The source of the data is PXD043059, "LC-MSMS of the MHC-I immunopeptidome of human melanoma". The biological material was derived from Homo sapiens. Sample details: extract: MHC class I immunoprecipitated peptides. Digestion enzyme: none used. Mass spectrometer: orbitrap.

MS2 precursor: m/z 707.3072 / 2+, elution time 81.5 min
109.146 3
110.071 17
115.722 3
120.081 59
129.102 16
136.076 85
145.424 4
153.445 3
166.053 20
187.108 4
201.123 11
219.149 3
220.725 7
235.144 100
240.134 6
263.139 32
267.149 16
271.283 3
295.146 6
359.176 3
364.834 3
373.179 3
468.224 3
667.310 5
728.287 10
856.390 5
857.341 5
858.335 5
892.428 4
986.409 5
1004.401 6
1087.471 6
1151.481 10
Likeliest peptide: YVFFEKDFGDM(+15.99), very high, 99%
Calculated mass: 1412.5959 Da
Cleavages seen: 5 of 10
Source protein: Tribbles homolog 1 (TRIB1, Q96RU8)
Position in protein: 157-167
Order taken from the database: Y1-V2, K6-D10
Interpreted peaks: y1 (166.05), y6 (728.29), y7 (857.34), y8 (1004.40), y9 (1151.48), b2 (263.14), y8-H2O (986.41), y9-CH4SO (1087.47), a2 (235.14), internal FF-CO (267.15), internal FF (295.15), imm(F) (120.08), imm(Y) (136.08)